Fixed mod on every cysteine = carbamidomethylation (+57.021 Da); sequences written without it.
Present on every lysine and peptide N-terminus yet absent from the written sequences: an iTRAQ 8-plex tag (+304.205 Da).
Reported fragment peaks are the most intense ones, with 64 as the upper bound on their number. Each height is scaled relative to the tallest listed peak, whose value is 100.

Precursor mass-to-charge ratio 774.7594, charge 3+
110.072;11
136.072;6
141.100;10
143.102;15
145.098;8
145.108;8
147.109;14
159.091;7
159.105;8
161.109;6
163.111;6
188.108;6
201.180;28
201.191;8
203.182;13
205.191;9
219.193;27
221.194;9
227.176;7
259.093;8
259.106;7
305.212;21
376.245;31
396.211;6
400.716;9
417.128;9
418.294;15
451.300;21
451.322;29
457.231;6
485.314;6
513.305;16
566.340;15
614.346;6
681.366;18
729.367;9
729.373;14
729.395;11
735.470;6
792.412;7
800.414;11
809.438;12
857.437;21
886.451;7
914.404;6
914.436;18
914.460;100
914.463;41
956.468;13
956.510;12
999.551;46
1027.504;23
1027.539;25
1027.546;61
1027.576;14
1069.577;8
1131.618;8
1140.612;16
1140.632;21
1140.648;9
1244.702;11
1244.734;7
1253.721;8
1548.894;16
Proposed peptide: AHTDAGGLILLFQDDK
Est. probability: 95%
Modifications: only the fixed ones | Theoretical neutral mass: 2321.2841 Da | Intensity explained: 43% | Measured neutral mass: 2321.256 Da | Order not fixed by the main ion series: none
Matched peaks: y1 +K at 451.322, y2 +D at 566.340, y3 +D at 681.366, y4 +Q at 809.438, y5 +F at 956.510, y6 +L at 1069.577, b1 +A at 376.245, b2 +H at 513.305, b3 +T at 614.346, b4 +D at 729.373, b5 +A at 800.414, b5(2+) at 400.716, b6 +G at 857.437, b7 +G at 914.463, b8 +L at 1027.546, b9 +I at 1140.632, b10 +L at 1253.721, y4-NH3 at 792.412, y4-H2O(2+) at 396.211, a2 at 485.314, a8 at 999.551, imm H at 110.072, intact tag at 305.212

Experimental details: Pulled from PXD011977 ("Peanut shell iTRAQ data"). Taxonomy: Arachis hypogaea. The sample: run type: fraction series; material: shell; extract: high-pH reversed-phase peptide fraction; itraq channels: mixed treatment conditions. The peptides result from digestion with trypsin. For these measurements the instrument was TripleTOF 5600.